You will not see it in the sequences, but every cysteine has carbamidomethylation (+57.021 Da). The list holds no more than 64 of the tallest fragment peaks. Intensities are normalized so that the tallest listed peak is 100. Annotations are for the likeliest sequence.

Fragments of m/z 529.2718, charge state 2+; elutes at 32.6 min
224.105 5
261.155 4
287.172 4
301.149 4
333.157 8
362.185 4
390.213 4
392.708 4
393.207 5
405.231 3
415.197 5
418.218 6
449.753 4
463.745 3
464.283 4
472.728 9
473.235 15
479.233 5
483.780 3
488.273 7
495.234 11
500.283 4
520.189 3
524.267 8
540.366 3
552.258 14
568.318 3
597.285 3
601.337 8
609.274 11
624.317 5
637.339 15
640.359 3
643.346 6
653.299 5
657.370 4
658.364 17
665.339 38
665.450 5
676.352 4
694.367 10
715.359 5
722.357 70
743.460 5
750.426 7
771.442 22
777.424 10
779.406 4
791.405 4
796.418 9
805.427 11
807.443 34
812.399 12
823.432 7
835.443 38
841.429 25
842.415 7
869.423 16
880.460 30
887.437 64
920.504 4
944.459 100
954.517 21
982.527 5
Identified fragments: internal LF 261.155; y4 393.207; b4 415.197; b8^2 418.218; b5-CH4SO 464.283; y9^2 472.728; internal PM[Oxidation]LH 495.234; internal PM[Oxidation]LHG 552.258; b6-CH4SO 601.337; a6 637.339; y6 643.346; b7-CH4SO 658.364; b6 665.339; a7 694.367; b7 722.357; b8-CH4SO 771.442; a8 807.443; b8 835.443; y9-CH4SO 880.460; y8 887.437; y9 944.459
Proposed peptide: IGPM[Oxidation]LHGLFG (0.90); or IGPM[Oxidation]HLGLFG (0.05)
Mods: oxidation on M4 | Elemental formula: C49H76N12O12S | Precursor error: -12.8 ppm | Explained intensity: 64% | Taxon: Periconia digitata | Measured neutral mass: 1056.529 Da | Termini: one end was not made by the enzyme

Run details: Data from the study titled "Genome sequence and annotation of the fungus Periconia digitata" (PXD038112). Organism(s): Periconia digitata. Conditions of this sample: strain: Y3 (CNCM I-4278); material: mycelium. Protein digestion was performed with trypsin. Mass spectrometer used: timsTOF Pro.